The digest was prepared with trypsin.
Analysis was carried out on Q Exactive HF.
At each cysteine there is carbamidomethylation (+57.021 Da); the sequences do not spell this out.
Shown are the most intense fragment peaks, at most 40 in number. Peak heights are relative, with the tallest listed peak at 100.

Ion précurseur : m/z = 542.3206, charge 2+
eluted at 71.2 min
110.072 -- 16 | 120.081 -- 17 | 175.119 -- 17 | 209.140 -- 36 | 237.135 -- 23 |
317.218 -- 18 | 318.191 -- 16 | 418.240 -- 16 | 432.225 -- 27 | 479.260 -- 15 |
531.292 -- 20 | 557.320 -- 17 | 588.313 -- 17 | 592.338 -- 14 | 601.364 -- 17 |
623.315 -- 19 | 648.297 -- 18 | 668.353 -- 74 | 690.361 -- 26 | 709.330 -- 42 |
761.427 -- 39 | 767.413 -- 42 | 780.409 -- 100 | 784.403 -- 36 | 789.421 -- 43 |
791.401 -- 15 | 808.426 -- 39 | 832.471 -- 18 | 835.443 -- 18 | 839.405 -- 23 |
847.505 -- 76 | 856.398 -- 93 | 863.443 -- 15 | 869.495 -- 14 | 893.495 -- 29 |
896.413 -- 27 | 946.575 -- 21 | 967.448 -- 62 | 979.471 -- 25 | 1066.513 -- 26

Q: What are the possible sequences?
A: HVVFGQVLGK
Conf.: very high

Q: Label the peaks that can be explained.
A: y3 at 317.22, y6 at 601.36, y8 at 847.51, y9 at 946.58, b2 at 237.14, b6 at 668.35, b3-H2O at 318.19, a2 at 209.14, int VFGQ at 432.23, imm(H) at 110.07, imm(F) at 120.08
Likely also present: ITPSYVAFTDDDRK, charge 3, m/z 543.27; its peaks: y3 at 418.24, y5 at 648.30, y7 at 896.41, y8 at 967.45, y9 at 1066.51